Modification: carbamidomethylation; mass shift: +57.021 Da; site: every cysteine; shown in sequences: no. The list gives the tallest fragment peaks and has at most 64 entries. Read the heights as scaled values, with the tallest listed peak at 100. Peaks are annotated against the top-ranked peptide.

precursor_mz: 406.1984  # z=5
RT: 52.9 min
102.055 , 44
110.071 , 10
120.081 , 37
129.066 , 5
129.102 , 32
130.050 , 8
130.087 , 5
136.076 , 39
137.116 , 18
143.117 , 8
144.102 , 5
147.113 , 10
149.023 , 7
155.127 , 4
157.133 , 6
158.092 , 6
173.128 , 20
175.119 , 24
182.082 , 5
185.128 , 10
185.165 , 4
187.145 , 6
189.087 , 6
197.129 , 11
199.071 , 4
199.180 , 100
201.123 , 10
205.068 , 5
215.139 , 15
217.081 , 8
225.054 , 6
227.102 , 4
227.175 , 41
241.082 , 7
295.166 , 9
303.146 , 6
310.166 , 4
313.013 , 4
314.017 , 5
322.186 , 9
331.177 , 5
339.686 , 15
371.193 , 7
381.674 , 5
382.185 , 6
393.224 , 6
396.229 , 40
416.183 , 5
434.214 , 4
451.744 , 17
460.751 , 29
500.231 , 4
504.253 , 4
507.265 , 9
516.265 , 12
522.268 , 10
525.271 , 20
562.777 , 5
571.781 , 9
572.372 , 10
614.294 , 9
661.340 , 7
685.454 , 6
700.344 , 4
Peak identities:
| m/z | ion |
|---|---|
| 175.119 | y1 |
| 322.186 | y2 |
| 393.224 | y3 |
| 522.268 | y4 |
| 339.686 | y5 2+ |
| 396.229 | y6 2+ |
| 460.751 | y7 2+ |
| 525.271 | y8 2+ |
| 303.146 | b2 |
| 381.674 | b6 2+ |
| 158.092 | y1-NH3 |
| 504.253 | y4-H2O |
| 661.340 | y5-NH3 |
| 331.177 | y5-NH3 2+ |
| 451.744 | y7-H2O 2+ |
| 516.265 | y8-H2O 2+ |
| 416.183 | b7-H2O 2+ |
| 102.055 | Imm-E |
| 120.081 | Imm-F |
Peptide matches:
  (carb)-KMKDTDSEEEIREAFR: 99%
Mass error: +6.4 ppm
Matched intensity: 37%
Cleavages seen: 10 of 15
Precursor neutral mass: 2025.956 Da
Residues the ladder does not order: K1-M2, K3-D6, S7-E8

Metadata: This sample is of Homo sapiens origin. Sample conditions: material: breast tumour tissue (FFPE) spiked with super-SILAC mix. The proteins were cleaved with trypsin. The spectra were recorded with HCD fragmentation.